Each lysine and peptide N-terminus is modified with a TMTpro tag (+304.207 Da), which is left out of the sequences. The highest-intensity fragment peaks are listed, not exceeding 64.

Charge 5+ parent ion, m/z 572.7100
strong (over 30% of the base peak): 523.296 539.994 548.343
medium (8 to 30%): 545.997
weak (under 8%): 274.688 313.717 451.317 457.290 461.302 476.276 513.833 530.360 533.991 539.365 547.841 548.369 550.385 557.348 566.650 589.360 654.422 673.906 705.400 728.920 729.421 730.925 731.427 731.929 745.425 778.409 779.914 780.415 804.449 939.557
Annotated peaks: {"y4++": 539.365, "b5": 804.449, "y1": 451.317, "y2": 548.369, "y2++": 274.688, "y2-H2O": 530.360, "b2": 476.276, "b3": 589.360}
Leading candidate: NGLSQPS[Phospho]EEEVDIPKPK (prob. 80%) / NGLS[Phospho]QPSEEEVDIPKPK (prob. 5%)
Same sequence; the site is what is uncertain.

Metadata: Phosphoproteomics runs (pSer/pThr/pTyr) of TMT-labelled multiplexed samples, acquired in several TMT batches, each fractionated before LC-MS. Sample details: fraction: 7. Proteins were proteolysed with trypsin. Fragmentation mode: HCD.